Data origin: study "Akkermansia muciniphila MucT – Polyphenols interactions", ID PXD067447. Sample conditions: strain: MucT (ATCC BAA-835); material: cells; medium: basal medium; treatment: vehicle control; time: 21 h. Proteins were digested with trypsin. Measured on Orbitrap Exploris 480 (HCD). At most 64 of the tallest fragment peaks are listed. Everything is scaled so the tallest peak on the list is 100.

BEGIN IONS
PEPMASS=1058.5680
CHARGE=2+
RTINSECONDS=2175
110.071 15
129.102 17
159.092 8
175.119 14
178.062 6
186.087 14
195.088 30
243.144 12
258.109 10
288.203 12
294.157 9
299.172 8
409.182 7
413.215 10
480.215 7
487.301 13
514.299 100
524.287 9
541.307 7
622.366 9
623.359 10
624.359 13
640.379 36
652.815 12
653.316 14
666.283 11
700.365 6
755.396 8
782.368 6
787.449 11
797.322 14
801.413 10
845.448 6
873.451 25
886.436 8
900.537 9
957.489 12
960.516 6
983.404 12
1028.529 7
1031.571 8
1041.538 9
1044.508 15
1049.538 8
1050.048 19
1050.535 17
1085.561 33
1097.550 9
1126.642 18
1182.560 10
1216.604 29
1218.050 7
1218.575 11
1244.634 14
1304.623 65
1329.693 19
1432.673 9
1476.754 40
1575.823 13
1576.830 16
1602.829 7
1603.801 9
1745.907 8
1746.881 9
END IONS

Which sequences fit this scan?
ANLNKVFLMGNLTADPELR
Estimated confidence: firm

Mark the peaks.
175.119 y1, 186.087 b2, 243.144 internal NK, 288.203 y2, 299.172 b3, 413.215 b4, 514.299 y4, 524.287 b5-NH3, 541.307 b5, 622.366 b6-H2O, 640.379 b6, 700.365 y6, 787.449 b7, 801.413 y7, 900.537 b8, 1028.529 y9, 1031.571 b9, 1050.048 precursor-NH3++, 1085.561 y10, 1216.604 y11, 1329.693 y12, 1476.754 y13, 1575.823 y14, 1576.830 y14 isotope, 1602.829 b15

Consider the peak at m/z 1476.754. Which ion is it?
The ion y13 accounts for m/z 1476.754: the last 13 residues (FLMGNLTADPELR), charge 1+.

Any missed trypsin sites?
No cut occurred after K5, so the count is 1.

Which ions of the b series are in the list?
b2, b3, b4, b5, b6, b7, b8, b9 and b15.